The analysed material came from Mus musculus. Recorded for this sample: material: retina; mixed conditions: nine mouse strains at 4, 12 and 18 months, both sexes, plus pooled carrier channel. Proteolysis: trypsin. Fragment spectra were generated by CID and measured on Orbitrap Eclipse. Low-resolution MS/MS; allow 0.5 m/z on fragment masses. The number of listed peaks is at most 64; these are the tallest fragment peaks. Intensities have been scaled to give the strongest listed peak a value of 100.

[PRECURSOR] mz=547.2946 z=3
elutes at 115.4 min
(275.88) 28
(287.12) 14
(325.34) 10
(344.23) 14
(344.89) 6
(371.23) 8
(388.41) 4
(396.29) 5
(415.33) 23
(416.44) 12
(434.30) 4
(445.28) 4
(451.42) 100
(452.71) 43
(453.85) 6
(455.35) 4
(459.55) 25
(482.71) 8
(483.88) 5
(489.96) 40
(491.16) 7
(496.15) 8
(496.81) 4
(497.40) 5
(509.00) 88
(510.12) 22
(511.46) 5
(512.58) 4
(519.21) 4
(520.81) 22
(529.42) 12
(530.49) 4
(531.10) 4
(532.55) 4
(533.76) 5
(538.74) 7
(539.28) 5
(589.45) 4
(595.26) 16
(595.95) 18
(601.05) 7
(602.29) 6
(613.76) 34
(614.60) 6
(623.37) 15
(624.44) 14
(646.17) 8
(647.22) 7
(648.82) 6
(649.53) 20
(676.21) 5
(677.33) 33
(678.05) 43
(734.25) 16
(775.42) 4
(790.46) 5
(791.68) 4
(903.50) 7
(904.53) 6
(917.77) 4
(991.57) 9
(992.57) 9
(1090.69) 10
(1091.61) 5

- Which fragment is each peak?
  451.42,y1+ +K(tmtpro)
275.88,y2++ +V
649.53,y3+ +V
325.34,y3++
613.76,y9++
677.33,y11++ +GA
734.25,y12++ +L
287.12,b2+ +(ac)-ML
344.23,b3+ +G
415.33,b4+ +A
991.57,b10+
1090.69,b11+ +V
595.26,b12++ +V
532.55,y2-H2O+
1091.61,b11+ iso1

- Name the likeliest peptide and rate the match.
  (ac)-MLGAEGGEGFVVK(tmtpro)
Match confidence: 99%

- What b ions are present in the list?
  b2, b3, b4, b10, b11 and b12.

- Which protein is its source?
  Heterogeneous nuclear ribonucleoprotein H (Hnrnph1, O35737), residues 2 to 14.

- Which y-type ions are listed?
  y1, y2, y3, y9, y11 and y12.

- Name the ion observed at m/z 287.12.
  The peak at m/z 287.12 is b2+: the first 2 residues (ML), charge 1+.